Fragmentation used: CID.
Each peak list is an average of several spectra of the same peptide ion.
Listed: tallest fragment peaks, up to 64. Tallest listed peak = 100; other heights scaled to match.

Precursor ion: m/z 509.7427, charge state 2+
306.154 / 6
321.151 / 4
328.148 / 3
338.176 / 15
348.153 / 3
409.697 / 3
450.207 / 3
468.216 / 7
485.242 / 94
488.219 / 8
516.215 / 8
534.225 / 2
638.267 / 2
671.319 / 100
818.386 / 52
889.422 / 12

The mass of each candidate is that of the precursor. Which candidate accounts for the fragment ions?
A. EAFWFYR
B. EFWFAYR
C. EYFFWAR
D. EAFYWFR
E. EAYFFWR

Option: A; peptide: EAFWFYR.

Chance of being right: 99%
Ions assigned:
- y2-NH3+, 321.151
- y2+, 338.176
- b3+, 348.153
- y5++, 409.697
- y3-NH3+, 468.216
- y3+, 485.242
- b4-H2O+, 516.215
- b4+, 534.225
- y4+, 671.319
- y5+, 818.386
- y6+, 889.422